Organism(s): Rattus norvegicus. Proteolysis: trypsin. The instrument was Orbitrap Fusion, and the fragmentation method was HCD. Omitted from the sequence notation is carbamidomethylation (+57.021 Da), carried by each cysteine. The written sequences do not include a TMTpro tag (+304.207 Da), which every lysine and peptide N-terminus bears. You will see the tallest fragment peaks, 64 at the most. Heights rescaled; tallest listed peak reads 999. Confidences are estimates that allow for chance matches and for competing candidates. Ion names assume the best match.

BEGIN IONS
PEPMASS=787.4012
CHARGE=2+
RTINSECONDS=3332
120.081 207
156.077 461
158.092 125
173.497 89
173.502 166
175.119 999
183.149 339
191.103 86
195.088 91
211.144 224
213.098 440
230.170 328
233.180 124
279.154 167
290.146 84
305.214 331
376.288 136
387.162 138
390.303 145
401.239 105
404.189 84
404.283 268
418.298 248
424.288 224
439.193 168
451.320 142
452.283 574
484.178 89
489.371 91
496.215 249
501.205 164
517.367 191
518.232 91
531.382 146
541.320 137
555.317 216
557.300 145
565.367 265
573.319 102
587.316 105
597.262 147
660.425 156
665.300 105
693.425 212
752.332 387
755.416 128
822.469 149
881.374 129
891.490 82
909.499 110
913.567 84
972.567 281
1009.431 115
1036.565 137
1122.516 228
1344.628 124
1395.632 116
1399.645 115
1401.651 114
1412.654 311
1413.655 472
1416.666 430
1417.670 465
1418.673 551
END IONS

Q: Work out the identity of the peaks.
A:
mz,ion
175.119,y1
452.283,b1
752.332,y6
305.214,whole tag
565.367,b2
496.215,y8-H2O^2
1122.516,y9
424.288,a1
693.425,b3
120.081,Imm-F
501.205,y4-NH3
822.469,b4
387.162,y3-NH3
881.374,y7
158.092,y1-NH3
1009.431,y8
909.499,b5
665.300,y5
518.232,y4
404.189,y3
290.146,y2
891.490,b5-H2O

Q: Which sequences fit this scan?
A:
* FLQESFNNDR [almost certain, 99%]

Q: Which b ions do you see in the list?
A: b1, b2, b3, b4 and b5.

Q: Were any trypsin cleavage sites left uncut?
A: Missed sites: 0.

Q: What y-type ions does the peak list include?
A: y1, y2, y3, y4, y5, y6, y7, y8 and y9.

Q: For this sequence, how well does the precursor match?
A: Expected m/z 787.4001; deviation +1.4 ppm.